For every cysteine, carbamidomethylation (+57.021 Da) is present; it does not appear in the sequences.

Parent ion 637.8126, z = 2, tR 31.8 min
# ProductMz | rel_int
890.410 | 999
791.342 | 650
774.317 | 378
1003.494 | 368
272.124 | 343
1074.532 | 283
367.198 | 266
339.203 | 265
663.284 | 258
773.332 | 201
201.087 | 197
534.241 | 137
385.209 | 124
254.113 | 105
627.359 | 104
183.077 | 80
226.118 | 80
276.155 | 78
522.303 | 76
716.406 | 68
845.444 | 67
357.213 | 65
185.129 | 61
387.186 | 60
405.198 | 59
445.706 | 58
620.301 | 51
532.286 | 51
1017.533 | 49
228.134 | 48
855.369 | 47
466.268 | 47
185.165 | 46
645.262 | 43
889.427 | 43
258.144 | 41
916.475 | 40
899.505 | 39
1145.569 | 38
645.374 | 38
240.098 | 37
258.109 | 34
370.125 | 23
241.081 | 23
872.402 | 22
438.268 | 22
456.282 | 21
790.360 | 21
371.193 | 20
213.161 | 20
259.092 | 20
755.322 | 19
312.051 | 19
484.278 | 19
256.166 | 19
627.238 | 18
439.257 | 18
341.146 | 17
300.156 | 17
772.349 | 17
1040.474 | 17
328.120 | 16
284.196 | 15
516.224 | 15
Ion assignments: 276.155 (y2), 405.198 (y3), 534.241 (y4), 663.284 (y5), 791.342 (y6), 890.410 (y7), 445.706 (y7^2+), 1003.494 (y8), 1074.532 (y9), 1145.569 (y10), 201.087 (b2), 272.124 (b3), 385.209 (b4), 484.278 (b5), 258.144 (y2-18), 387.186 (y3-18), 773.332 (y6-18), 774.317 (y6-17), 872.402 (y7-18), 183.077 (b2-18), 254.113 (b3-18), 367.198 (b4-18), 466.268 (b5-18), 357.213 (a4), 456.282 (a5), 185.129 (internal AL), 185.165 (internal LV-28), 213.161 (internal LV), 228.134 (internal VQ), 241.081 (internal Q[+0.9840]E-18), 256.166 (internal AAL), 258.109 (internal QQ[+0.9840]), 259.092 (internal Q[+0.9840]E), 284.196 (internal ALV)
Top candidate: EAALVQQ[+0.9840]EEEK 0.99
Elemental formula: C53H87N13O23
Calculated monoisotopic mass: 1273.6038 Da
Precursor neutral mass: 1273.611 Da
Order taken from the database: E10-K11

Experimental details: The sample material stems from Homo sapiens. Sample details: run type: fraction series; material: cell lysate tryptic digest; method: 2D SCX-RP UHPLC-MS/MS, short gradients; fraction: SCX 5 mM salt step. The proteins were cleaved with trypsin. Fragmentation: HCD.